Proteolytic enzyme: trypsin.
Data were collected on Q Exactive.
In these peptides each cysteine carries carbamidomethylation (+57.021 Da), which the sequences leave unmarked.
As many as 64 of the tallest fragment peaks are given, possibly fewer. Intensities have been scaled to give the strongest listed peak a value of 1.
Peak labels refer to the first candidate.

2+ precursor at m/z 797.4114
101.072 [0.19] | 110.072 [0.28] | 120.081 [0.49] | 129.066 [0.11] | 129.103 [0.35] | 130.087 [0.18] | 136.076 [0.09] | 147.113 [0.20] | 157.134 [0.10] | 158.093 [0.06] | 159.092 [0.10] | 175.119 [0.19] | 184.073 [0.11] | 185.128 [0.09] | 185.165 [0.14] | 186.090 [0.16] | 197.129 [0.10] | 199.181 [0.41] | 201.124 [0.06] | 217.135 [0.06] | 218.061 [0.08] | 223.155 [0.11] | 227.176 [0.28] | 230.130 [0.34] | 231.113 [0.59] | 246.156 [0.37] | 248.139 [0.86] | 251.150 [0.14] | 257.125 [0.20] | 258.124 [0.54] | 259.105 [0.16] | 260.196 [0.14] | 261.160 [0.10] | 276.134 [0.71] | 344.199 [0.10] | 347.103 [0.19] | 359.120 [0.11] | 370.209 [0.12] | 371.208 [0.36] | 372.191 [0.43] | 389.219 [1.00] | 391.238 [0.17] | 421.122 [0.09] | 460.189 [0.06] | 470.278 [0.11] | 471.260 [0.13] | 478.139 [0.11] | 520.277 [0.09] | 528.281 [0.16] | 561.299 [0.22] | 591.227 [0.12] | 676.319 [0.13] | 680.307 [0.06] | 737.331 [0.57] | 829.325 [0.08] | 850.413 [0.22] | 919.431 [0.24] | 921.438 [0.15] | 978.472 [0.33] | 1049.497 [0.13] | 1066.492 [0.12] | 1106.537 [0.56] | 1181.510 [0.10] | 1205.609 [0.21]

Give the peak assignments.
y1 (147.11), y2 (260.20), y3 (391.24), y4 (520.28), y5 (680.31), y6 (737.33), y7 (850.41), y8 (921.44), y9 (978.47), y10 (1049.50), y11 (1106.54), y12 (1205.61), b2 (276.13), b3 (389.22), y1-H2O (129.10), y1-NH3 (130.09), b2-H2O (258.12), b2-NH3 (259.11), b3-H2O (371.21), b3-NH3 (372.19), b4-H2O (470.28), b4-NH3 (471.26), b5-NH3 (528.28), a1 (101.07), a2 (248.14), int(GA) (129.07), int(AI-CO) (157.13), int(AI) (185.13), int(GC) (218.06), int(GAGA) (257.13), int(FL) (261.16), int(GCE) (347.10), int(CEM) (421.12), int(GCEM) (478.14), imm(F) (120.08)

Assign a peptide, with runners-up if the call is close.
1. QFLVGAGAIGCEMLK, firm, 99%

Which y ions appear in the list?
y1, y2, y3, y4, y5, y6, y7, y8, y9, y10, y11 and y12.

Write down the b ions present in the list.
b2 and b3.

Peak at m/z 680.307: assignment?
The ion at m/z 680.307 is y5, corresponding to the last 5 residues (CEMLK), charge 1+.

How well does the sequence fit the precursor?
The theoretical value, m/z 797.4100, yields a relative error of +1.7 ppm.